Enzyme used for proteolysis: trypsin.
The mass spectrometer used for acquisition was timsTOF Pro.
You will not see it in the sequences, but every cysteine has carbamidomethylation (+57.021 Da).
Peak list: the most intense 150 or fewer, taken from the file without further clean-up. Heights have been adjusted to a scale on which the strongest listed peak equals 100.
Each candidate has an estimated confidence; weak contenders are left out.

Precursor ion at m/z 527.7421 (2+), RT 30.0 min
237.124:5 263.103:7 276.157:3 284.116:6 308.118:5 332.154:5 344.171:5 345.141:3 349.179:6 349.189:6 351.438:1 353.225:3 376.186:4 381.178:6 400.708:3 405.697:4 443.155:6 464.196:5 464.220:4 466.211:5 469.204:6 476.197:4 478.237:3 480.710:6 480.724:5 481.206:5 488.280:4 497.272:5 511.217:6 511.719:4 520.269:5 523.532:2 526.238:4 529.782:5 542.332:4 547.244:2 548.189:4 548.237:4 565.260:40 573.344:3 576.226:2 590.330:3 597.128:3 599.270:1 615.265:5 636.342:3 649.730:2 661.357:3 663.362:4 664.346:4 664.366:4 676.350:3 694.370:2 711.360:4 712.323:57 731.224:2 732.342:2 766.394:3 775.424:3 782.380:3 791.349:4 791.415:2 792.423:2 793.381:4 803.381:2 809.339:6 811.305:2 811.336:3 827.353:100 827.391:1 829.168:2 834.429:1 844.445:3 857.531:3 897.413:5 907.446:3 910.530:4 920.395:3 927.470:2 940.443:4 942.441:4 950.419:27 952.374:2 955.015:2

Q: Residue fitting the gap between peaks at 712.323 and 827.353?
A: Observed difference: 115.030. Matching residue: aspartate (D). Residue mass: 115.027.

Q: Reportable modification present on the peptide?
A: Nope.

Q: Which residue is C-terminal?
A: R (arginine).

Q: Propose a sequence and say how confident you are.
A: NLDFTDSSR
Confidence: 99%

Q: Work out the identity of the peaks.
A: 349.18 -> y3, 565.26 -> y5, 712.32 -> y6, 827.35 -> y7, 940.44 -> y8, 332.15 -> y3-NH3, 547.24 -> y5-H2O, 548.24 -> y5-NH3, 809.34 -> y7-H2O, 263.10 -> int DF, 376.19 -> int LDF

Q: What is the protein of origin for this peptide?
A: Uncharacterized protein (BKM63_04050, A0A1J7CPE8), residues 768 to 776 (other genes whose proteins hold it: 1).

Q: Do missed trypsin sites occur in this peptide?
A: Missed cleavages: none.

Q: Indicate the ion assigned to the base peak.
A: Ion: y7. m/z: 827.353. Corresponds to the last 7 residues (DFTDSSR), charge 1+.

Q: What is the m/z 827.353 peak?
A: It is y7 at m/z 827.353: the last 7 residues (DFTDSSR), charge 1+.